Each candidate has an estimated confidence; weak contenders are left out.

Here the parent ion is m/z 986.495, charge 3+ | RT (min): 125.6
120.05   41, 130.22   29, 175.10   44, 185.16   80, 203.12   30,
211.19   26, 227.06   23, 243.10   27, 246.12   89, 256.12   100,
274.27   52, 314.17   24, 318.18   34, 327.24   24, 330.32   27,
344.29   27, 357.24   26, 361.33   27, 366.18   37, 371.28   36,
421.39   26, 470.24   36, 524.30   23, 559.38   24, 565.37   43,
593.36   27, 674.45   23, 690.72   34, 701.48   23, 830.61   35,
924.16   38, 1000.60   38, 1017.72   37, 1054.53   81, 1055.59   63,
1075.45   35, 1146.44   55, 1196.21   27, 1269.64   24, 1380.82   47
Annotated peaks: {"175.10": "y1 +R", "246.12": "y2 +A", "361.33": "y3 +D", "1054.53": "y9", "924.16": "y16^2", "1017.72": "y17^2 +W", "1075.45": "y18^2 +D", "1146.44": "y20^2 +AA", "203.12": "b2 +TT", "211.19": "b4^2 +AF", "256.12": "b3-18", "120.05": "Imm-F", "1055.59": "y9 M+1"}
Peptide candidates:
* TTAFFVAADWLAEHIDDPEIQILDAR | 90%
Molecular formula: C135H201N33O42 | Order not fixed by the main ion series: A3-F4, F5-V6, L11-D17, P18-L23

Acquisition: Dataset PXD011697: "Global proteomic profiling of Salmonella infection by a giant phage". The sample: organism: Salmonella enterica serovar Typhimurium; material: cells; medium: M9CA medium with glucose. Proteins were cut into peptides with trypsin. Source instrument: Orbitrap Fusion Lumos. Low-resolution MS/MS; allow 0.5 m/z on fragment masses.